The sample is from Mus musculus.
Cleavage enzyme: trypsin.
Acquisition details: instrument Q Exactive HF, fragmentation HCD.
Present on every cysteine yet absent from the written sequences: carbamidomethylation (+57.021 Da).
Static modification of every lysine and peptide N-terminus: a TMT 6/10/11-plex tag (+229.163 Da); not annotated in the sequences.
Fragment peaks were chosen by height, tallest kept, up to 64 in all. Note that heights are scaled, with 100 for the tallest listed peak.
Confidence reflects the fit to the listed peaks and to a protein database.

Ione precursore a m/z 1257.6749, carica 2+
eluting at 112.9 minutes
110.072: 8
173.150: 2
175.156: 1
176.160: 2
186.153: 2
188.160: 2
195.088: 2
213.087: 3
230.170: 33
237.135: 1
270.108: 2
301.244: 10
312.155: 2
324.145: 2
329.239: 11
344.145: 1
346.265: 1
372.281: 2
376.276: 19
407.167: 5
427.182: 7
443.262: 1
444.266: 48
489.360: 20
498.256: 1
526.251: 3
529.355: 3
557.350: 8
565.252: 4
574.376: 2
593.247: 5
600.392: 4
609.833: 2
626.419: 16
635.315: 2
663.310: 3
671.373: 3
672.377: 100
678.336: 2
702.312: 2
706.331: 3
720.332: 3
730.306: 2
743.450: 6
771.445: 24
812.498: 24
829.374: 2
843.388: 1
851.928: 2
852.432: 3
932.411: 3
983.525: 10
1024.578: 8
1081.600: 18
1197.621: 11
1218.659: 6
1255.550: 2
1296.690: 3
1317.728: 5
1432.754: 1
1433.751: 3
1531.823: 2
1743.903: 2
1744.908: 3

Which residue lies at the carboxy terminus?
It is lysine (K).

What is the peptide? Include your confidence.
VDIDVPDVDVHGPDWHLK
Confidence: 99%

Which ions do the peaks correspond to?
110.072 (imm. H), 195.088 (int(HG)), 213.087 (int(PD)), 230.170 (intact tag), 237.135 (int(VH)), 270.108 (int(GPD)), 301.244 (a1), 312.155 (int(DVP)), 324.145 (int(WH)), 329.239 (b1), 344.145 (int(DID)), 376.276 (y1), 407.167 (int(HGPD)), 427.182 (int(DVPD)), 444.266 (b2), 489.360 (y2), 526.251 (int(PDVDV)), 529.355 (a3), 557.350 (b3), 626.419 (y3), 663.310 (int(PDVDVH)), 672.377 (b4), 743.450 (a5), 771.445 (b5), 812.498 (y4), 851.928 (b14++), 852.432 (b14++ 13C), 983.525 (b7), 1024.578 (y6), 1081.600 (y7), 1197.621 (b9), 1218.659 (y8), 1296.690 (b10), 1317.728 (y9), 1432.754 (y10), 1433.751 (b11), 1531.823 (y11), 1743.903 (y13), 1744.908 (y13 13C)

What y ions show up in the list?
y1, y2, y3, y4, y6, y7, y8, y9, y10, y11 and y13.

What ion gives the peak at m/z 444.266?
The ion b2 accounts for m/z 444.266: the first 2 residues (VD), charge 1+.

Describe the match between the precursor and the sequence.
Theory gives m/z 1257.6733; the error is then +1.3 ppm.

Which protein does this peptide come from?
AHNAK nucleoprotein (Ahnak, E9Q616), residues 2606 to 2623.